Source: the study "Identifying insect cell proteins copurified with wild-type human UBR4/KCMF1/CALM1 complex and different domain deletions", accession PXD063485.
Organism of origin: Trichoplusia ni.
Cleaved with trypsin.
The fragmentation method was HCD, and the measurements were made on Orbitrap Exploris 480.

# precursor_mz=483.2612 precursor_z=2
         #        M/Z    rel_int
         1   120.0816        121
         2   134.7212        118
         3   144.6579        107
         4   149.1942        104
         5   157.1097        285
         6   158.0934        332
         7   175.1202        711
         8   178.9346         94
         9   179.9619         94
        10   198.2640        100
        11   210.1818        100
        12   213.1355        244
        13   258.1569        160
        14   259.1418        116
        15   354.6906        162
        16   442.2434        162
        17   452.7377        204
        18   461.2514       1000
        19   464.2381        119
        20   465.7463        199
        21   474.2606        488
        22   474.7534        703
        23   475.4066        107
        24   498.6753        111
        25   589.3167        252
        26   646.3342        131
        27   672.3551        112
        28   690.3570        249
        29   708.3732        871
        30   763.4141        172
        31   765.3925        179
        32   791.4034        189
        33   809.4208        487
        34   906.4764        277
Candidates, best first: {"RTPSFTTR": 0.99}
Mods: none | Elemental formula: C41H68N14O13 | Calculated mass: 964.5090 Da | Error: -1.2 ppm | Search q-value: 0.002 | Observed mass: 964.508 Da
Peak identities:
120.0816 imm(F)
157.1097 y1-H2O
158.0934 y1-NH3
175.1202 y1
258.1569 b2
259.1418 y2-NH3
354.6906 y6^2+
442.2434 b4
474.2606 precursor-H2O^2+
474.7534 precursor-NH3^2+
589.3167 b5
672.3551 b6-H2O
690.3570 b6
708.3732 y6
763.4141 a7
791.4034 b7
809.4208 y7